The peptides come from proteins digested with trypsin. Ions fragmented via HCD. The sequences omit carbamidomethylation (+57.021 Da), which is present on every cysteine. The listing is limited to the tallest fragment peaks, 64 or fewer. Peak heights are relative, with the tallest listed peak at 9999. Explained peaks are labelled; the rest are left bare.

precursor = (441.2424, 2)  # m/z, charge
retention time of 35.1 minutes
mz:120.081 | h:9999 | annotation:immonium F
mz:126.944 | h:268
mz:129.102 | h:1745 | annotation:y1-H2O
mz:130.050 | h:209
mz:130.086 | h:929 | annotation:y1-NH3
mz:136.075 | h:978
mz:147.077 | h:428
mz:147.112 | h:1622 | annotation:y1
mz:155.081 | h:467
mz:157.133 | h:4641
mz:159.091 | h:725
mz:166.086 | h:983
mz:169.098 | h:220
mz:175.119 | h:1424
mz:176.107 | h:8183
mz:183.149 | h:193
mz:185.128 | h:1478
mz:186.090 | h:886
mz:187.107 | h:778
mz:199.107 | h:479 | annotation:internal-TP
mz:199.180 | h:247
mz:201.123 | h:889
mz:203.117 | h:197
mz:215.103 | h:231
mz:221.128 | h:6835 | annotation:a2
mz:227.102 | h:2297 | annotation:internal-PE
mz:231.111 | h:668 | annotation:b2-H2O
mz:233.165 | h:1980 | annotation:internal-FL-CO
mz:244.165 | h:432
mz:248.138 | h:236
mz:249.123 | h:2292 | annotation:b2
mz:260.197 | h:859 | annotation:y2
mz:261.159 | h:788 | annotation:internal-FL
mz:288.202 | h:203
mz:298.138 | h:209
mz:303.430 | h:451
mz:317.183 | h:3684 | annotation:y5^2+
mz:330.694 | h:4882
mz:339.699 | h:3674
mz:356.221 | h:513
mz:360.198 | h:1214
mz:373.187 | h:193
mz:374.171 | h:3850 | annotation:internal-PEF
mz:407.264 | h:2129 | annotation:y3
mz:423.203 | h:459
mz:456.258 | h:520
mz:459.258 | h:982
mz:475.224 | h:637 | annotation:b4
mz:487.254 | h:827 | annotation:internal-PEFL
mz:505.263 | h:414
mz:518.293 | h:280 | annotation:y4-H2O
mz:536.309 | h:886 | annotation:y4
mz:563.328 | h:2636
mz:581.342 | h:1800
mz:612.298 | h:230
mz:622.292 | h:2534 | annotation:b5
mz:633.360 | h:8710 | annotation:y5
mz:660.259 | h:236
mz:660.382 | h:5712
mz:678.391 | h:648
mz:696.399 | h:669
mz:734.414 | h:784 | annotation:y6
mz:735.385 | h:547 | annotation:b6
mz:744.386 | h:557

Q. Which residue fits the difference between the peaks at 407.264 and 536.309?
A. The residue mass of glutamate (E) is 129.043, which matches the gap of 129.045.

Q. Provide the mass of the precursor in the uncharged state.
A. The value is 880.470 Da, the product of (m/z − 1.00728) and 2.

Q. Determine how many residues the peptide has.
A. 7 residues long.

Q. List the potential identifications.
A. FTPEFLK [confident, 99%]

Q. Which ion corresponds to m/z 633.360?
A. The peak at m/z 633.360 is y5: the last 5 residues (PEFLK), charge 1+.

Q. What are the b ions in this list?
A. b2, b4, b5 and b6.